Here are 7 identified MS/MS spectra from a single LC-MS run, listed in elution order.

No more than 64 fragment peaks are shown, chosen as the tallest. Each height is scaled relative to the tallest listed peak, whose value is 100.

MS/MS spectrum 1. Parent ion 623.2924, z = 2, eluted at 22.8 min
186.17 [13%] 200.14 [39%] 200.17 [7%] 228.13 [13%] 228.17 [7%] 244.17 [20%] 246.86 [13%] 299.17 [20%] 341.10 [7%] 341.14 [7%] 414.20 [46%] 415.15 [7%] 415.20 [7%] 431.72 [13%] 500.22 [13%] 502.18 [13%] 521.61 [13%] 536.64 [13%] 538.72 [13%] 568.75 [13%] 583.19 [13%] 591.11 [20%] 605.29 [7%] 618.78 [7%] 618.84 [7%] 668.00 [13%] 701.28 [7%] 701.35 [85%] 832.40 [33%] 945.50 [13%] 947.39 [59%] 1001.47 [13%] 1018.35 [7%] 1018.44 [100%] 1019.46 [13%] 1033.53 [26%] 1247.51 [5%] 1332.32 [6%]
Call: NLADMPADEAAK (90%)
Modified residues: none
Molecular formula: C51H84N14O20S
Mass error: -0.4 ppm
Cleavages seen: 4 of 11
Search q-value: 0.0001
Protein match: Obg-like ATPase 1 (CEY00_Acc20792, A0A2R6QAK0)
Matched peaks: a2 = 200.14, b2 = 228.13, b3 = 299.17, b4 = 414.20, y7 = 701.35, y8 = 832.40, y10 = 1018.44

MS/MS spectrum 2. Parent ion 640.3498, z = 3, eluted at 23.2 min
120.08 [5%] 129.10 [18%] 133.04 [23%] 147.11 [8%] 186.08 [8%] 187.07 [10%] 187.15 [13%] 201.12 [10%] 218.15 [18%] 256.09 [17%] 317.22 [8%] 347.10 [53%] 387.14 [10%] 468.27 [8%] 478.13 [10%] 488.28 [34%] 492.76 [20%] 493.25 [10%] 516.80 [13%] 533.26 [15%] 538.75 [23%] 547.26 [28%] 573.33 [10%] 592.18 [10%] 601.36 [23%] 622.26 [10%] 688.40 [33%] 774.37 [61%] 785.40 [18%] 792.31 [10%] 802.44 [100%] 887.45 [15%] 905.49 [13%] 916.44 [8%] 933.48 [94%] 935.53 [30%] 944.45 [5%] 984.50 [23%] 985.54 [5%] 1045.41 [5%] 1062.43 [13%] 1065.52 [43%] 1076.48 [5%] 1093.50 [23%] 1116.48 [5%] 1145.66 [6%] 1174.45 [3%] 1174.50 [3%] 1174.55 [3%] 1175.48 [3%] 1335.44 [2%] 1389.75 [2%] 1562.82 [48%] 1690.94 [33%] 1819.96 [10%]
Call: VEKPRPEVPINENEIR (90%)
Modified residues: none
Molecular formula: C83H139N25O27
Mass error: +0.2 ppm
Cleavages seen: 6 of 15
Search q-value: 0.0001
Matched peaks: a2 = 201.12, b8^2 = 468.27, y8^2 = 492.76, b9^2 = 516.80, b10^2 = 573.33, y6 = 774.37, y7 = 887.45, b8 = 935.53, y8 = 984.50, b10 = 1145.66, y13 = 1562.82, y14 = 1690.94, y15 = 1819.96

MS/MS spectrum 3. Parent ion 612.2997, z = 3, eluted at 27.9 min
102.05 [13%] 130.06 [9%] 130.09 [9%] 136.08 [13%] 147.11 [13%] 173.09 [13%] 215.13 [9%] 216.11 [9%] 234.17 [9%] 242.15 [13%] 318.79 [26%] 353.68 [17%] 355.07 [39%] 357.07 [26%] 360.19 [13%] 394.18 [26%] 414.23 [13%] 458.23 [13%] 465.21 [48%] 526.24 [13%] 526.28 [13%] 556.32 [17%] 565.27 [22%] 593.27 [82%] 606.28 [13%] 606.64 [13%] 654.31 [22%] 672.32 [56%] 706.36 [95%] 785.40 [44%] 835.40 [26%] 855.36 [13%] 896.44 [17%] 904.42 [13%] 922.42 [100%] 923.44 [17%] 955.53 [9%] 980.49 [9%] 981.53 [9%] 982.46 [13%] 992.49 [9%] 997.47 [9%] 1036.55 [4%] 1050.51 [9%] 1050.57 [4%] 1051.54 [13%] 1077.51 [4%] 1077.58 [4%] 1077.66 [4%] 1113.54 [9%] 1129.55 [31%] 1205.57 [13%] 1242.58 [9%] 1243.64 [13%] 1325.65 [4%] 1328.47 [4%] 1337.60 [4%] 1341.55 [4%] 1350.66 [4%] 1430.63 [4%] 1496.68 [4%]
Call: GKDLEEIQSEIQASC(cam)K (99%)
Modified residues: carbamidomethylation on C15
Molecular formula: C75H127N21O30S
Mass error: -0.3 ppm
Cleavages seen: 10 of 15
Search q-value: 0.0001
Protein match: alpha,alpha-trehalose-phosphate synthase (UDP-forming) (CEY00_Acc25163, A0A2R6PY32)
Matched peaks: E immonium = 102.05, y1-NH3 = 130.09, y1 = 147.11, int. IQ = 242.15, y6^2 = 353.68, y3 = 394.18, b4 = 414.23, y4 = 465.21, b10^2 = 565.27, y5 = 593.27, b6-H2O = 654.31, b6 = 672.32, y6 = 706.36, b7 = 785.40, y7 = 835.40, b8-NH3 = 896.44, y8-H2O = 904.42, y8 = 922.42, b10 = 1129.55

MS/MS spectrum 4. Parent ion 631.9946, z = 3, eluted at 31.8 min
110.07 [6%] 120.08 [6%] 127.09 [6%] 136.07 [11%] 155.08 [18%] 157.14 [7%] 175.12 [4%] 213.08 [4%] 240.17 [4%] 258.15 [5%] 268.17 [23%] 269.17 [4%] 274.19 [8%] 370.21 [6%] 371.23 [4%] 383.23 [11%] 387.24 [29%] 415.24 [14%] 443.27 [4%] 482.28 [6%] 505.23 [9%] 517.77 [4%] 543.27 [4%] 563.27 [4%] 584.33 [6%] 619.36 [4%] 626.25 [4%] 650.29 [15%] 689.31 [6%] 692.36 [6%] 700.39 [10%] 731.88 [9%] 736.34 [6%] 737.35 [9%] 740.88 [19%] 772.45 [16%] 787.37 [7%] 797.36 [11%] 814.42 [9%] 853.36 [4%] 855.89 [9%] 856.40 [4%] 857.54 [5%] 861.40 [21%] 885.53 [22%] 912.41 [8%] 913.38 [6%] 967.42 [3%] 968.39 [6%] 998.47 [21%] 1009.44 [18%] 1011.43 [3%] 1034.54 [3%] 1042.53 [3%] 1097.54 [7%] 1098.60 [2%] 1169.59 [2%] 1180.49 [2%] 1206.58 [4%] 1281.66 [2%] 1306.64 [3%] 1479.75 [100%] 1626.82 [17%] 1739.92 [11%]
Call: GPLFPTIAVHSQNEEVR (90%)
Modified residues: none
Molecular formula: C84H132N24O26
Mass error: -6.6 ppm
Cleavages seen: 9 of 16
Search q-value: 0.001
Protein match: Ran-binding protein like (CEY00_Acc05169, A0A2R6RPA1)
Matched peaks: H immonium = 110.07, F immonium = 120.08, a2 = 127.09, b2 = 155.08, y1 = 175.12, a3 = 240.17, b3 = 268.17, y2 = 274.19, a4 = 387.24, b4 = 415.24, int. PTIAVH = 619.36, y13-NH3^2 = 731.88, y7 = 861.40, y8 = 998.47, y9 = 1097.54, y11 = 1281.66, y13 = 1479.75, y14 = 1626.82, y15 = 1739.92
Probable co-eluting peptide: ILHHTIGLPDFSQEMR/3 at m/z 631.99, with y5 = 650.29, b7 = 772.45, y6 = 797.36, y8 = 1009.44

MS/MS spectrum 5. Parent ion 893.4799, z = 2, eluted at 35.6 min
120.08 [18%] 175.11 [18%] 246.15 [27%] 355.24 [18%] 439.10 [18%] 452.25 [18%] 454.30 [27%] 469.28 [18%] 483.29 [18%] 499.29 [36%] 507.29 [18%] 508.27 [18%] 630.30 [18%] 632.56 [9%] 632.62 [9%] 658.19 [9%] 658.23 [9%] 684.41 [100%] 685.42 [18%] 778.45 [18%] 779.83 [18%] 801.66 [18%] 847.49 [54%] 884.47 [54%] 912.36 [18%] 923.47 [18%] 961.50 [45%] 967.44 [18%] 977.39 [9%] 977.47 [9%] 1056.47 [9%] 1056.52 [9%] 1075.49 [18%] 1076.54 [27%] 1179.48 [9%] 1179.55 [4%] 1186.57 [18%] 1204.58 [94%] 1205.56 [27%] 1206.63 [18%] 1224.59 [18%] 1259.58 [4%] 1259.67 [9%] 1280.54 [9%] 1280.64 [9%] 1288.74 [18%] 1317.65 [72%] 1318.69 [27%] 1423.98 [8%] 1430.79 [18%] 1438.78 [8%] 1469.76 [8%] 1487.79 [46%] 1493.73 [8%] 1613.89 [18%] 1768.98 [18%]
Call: QAVGLLQDNYPELVAR (99%)
Modified residues: none
Molecular formula: C79H128N22O25
Mass error: +1.8 ppm
Cleavages seen: 8 of 15
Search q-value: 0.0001
Protein match: Patellin-4 like (CEY00_Acc18832, A0A2R6QBP7)
Matched peaks: y2 = 246.15, int. LLQ = 355.24, b5-NH3 = 452.25, b5 = 469.28, y6 = 684.41, prec-H2O^2 = 884.47, y8 = 961.50, y9 = 1076.54, y10-H2O = 1186.57, y10 = 1204.58, y11 = 1317.65, y12 = 1430.79, y13-H2O = 1469.76, y13 = 1487.79

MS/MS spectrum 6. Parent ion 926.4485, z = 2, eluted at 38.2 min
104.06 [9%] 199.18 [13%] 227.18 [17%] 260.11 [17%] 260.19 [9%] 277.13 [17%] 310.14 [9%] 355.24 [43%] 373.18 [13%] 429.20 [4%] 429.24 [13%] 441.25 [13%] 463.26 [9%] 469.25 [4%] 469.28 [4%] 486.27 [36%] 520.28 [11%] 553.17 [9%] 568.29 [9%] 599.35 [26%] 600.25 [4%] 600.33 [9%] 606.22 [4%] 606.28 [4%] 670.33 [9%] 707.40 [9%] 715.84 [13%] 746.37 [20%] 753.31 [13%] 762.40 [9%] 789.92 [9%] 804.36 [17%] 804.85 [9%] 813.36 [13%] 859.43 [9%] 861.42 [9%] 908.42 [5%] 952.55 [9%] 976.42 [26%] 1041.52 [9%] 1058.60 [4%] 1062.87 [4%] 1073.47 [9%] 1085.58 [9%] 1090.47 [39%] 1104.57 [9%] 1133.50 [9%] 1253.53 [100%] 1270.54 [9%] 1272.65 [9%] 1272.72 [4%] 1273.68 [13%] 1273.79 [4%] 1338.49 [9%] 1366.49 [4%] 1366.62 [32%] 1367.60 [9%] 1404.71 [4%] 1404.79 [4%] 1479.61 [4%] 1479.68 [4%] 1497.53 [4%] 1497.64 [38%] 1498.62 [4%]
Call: LIQMLYNDDPEEMLK (99%)
Modified residues: none
Molecular formula: C81H130N18O27S2
Mass error: +1.6 ppm
Cleavages seen: 10 of 14
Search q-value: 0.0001
Matched peaks: a2 = 199.18, b2 = 227.18, y2 = 260.19, b3 = 355.24, b4-NH3 = 469.25, b4 = 486.27, y4 = 520.28, b5 = 599.35, y6 = 746.37, y13-H2O^2 = 804.36, y13-NH3^2 = 804.85, y13^2 = 813.36, b7-NH3 = 859.43, y7 = 861.42, y8 = 976.42, y9 = 1090.47, y10 = 1253.53, y11 = 1366.62, y12 = 1497.64

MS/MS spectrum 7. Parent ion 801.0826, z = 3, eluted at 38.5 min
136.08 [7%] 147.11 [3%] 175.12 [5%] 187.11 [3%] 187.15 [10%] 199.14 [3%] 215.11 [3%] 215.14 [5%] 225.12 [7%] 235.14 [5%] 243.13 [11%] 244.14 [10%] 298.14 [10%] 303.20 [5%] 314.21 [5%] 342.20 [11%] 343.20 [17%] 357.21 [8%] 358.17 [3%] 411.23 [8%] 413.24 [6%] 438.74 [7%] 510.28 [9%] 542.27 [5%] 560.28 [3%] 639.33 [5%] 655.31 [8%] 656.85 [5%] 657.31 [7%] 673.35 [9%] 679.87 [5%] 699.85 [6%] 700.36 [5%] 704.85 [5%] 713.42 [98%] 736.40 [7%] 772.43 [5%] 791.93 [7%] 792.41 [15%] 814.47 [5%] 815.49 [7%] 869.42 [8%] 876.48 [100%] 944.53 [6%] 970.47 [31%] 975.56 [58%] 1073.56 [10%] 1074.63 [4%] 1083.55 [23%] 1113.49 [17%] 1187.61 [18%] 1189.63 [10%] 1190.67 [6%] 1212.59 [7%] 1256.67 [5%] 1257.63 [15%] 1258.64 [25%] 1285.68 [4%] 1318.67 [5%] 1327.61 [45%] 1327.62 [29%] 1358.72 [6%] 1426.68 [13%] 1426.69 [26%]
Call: TLTSVHEAMLEDVVYPAEIVGK (90%)
Modified residues: none
Molecular formula: C107H173N25O35S
Mass error: +0.5 ppm
Cleavages seen: 10 of 21
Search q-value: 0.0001
Matched peaks: Y immonium = 136.08, y1 = 147.11, y2-NH3 = 187.11, a2 = 187.15, b2 = 215.14, int. LE-H2O = 225.12, int. LE = 243.13, int. PAE = 298.14, y3 = 303.20, int. EIV = 342.20, y7^2 = 357.21, int. PAEI = 411.23, y8^2 = 438.74, b10^2 = 542.27, b12-H2O^2 = 655.31, b13-H2O^2 = 704.85, y7 = 713.42, y8 = 876.48, b9 = 970.47, y9 = 975.56, y10 = 1074.63, b10 = 1083.55, y11 = 1189.63, b11 = 1212.59, y12 = 1318.67, b12 = 1327.62, b13 = 1426.69

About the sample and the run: The sample is from Actinidia chinensis. Recorded for this sample: material: extracellular vesicles from pollen; treatment: germinated pollen; medium: germination medium (10% sucrose, boric acid, calcium nitrate). Cleaved with trypsin. For these measurements the instrument was TripleTOF 6600.